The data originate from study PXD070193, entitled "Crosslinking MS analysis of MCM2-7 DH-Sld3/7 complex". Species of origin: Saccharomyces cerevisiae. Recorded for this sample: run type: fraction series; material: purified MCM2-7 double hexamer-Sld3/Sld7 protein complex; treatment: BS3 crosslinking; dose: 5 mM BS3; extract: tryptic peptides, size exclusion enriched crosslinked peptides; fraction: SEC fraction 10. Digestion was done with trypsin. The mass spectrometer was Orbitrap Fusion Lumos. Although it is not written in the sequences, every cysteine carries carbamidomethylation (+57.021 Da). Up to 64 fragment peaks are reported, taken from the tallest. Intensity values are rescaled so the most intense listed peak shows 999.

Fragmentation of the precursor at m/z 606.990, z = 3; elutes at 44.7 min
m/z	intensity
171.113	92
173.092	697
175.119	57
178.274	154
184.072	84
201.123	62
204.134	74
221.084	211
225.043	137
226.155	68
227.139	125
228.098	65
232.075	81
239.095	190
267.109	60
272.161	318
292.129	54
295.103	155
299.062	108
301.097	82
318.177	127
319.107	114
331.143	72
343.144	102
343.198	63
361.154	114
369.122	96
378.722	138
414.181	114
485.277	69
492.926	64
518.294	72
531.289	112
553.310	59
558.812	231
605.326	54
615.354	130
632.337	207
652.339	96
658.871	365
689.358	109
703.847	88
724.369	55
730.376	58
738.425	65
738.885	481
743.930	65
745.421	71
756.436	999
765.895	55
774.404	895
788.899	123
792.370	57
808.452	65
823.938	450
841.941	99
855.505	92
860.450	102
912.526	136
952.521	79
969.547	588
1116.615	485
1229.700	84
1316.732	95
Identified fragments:
204.134	y2 +GK
318.177	y3 +N
531.289	y5 +NV
756.436	y7 +PK
378.722	y7^2
855.505	y8 +V
912.526	y9 +G
969.547	y10 +G
485.277	y10^2
1116.615	y11 +F
558.812	y11^2
1229.700	y12 +L
615.354	y12^2
1316.732	y13 +S
658.871	y13^2
738.885	y14^2 +C
774.404	y15^2 +A
823.938	y16^2 +V
173.092	b2 +TA
272.161	b3 +V
343.198	b4 +A
952.521	y10-17
730.376	y14-17^2
765.895	y15-17^2
171.113	internal-AV
201.123	internal-SL
226.155	internal-PK
232.075	internal-AC
301.097	internal-ACS-18
319.107	internal-ACS
331.143	internal-VAC
343.144	internal-CSL-18
361.154	internal-CSL
553.310	internal-PKNVN
Suggested sequence: TAVACSLFGGVPKNVNGK, 0.99
Intensity explained: 72%
Protein match: DNA replication licensing factor MCM2 (MCM2, P29469)
Protein positions: 513-530